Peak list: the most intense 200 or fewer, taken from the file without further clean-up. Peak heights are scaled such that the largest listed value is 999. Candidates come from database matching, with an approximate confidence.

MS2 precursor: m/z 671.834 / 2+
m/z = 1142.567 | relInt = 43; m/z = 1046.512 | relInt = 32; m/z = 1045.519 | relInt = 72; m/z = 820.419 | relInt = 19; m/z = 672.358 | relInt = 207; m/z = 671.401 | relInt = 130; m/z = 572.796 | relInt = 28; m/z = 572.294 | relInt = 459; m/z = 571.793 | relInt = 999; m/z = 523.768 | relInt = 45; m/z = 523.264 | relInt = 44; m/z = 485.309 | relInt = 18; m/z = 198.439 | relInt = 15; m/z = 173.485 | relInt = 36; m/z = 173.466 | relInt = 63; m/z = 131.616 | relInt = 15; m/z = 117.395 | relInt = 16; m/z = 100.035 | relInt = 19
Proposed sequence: AEPPGASSAGASNVK
ID confidence: 60%
Lower-ranked matches: none
Measured neutral mass: 1341.653 Da
Fragment ions: 820.419 is y(9)+, 1045.519 is y(12)+, 523.264 is y(12)++, 1142.567 is y(13)+, 571.793 is y(13)++, 523.768 is y(12)++ 13C, 572.294 is y(13)++ 13C, 572.796 is y(13)++ 13C2

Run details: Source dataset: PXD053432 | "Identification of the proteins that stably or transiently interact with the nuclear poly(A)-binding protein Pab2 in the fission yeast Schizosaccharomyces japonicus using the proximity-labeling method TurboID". The sample was prepared from Schizosaccharomyces japonicus. Peptides were produced with trypsin as the protease. Instrument and fragmentation method: Orbitrap Fusion, HCD.